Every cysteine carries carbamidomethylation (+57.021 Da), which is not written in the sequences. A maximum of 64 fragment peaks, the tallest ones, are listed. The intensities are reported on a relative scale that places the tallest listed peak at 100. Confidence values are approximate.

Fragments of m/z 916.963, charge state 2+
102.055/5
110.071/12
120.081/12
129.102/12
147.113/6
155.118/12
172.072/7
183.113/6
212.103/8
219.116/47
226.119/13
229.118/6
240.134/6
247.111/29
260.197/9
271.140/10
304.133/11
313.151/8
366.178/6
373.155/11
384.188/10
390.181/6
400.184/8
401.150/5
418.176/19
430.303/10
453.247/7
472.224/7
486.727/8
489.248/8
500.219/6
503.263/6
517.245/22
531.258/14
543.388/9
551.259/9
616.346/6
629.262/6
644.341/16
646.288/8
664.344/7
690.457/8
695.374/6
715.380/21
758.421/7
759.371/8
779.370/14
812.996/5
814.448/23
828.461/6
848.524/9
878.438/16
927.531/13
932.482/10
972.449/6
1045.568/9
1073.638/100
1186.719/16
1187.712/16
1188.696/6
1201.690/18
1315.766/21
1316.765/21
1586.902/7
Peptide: [Acetyl]-GFGNILLAT[Phospho]EAFAMKK
Confidence: 0.99
PTMs: acetylation on the N-terminus and phosphorylation on T9
Matched intensity: 26%
Bond coverage: 8 of 15
Measured neutral mass: 1831.911 Da
Order not fixed by the main ion series: G1-F2, L7-A8, T9-E10, A11-K15
Labelled peaks: 219.116 [a2]; 247.111 [b2]; 418.176 [b4]; 644.341 [b6]; 531.258 [b5]; 120.081 [Imm-F]; 129.102 [y1-H2O]; 304.133 [b3]; 390.181 [a4]; 147.113 [y1]; 828.461 [b8]; 616.346 [a6]; 695.374 [y6]; 503.263 [a5]; 401.150 [b4-NH3]; 102.055 [Imm-E]

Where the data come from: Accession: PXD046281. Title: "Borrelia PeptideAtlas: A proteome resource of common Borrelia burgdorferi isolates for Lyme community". Origin (species): Borreliella burgdorferi.